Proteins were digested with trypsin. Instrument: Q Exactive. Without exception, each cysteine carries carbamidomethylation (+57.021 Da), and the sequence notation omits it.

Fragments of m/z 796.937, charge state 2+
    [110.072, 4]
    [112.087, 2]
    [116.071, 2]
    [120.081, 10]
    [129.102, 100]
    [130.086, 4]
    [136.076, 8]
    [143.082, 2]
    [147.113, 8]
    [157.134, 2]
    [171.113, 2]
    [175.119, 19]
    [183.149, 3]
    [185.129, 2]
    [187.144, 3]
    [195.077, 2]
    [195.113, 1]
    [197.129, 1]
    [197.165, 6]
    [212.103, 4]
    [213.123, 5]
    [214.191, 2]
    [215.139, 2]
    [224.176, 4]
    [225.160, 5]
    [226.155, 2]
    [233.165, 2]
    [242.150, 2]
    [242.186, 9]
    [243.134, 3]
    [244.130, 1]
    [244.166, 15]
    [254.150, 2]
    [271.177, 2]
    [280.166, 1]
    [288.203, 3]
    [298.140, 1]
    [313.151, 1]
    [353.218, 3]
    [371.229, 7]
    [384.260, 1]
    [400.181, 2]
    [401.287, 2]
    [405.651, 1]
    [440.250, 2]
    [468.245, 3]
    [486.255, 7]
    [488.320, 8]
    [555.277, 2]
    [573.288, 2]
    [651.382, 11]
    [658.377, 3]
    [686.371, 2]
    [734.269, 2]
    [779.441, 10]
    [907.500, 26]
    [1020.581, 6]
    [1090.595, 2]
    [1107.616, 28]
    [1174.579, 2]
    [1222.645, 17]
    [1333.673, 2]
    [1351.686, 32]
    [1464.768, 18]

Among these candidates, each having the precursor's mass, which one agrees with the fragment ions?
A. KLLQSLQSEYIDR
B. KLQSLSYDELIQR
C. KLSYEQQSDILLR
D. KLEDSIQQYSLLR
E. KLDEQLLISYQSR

KLEDSIQQYSLLR (D). Match counts for b and y ions: 4 for A, 6 for B, 6 for C, 17 for D and 6 for E.

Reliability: confident, 99%
Identified fragments:
- y11, 1351.686
- y9, 1107.616
- y7, 907.500
- y1, 175.119
- y12, 1464.768
- y10, 1222.645
- y5, 651.382
- y6, 779.441
- b2, 242.186
- y4, 488.320
- immonium Y, 136.076
- b4, 486.255
- b3, 371.229
- y8, 1020.581
- b2-17, 225.160
- b2-18, 224.176
- b3-18, 353.218
- y2, 288.203
- internal LE, 243.134
- b4-18, 468.245
- a6, 658.377
- y11-18, 1333.673
- y3, 401.287
- b5, 573.288
- internal LE-28, 215.139
- b6, 686.371
- y2-17, 271.177
- internal IQ, 242.150
- b10-18, 1174.579
- immonium R-17, 112.087
- y9-17, 1090.595
- a2, 214.191
- b5-18, 555.277
- y3-17, 384.260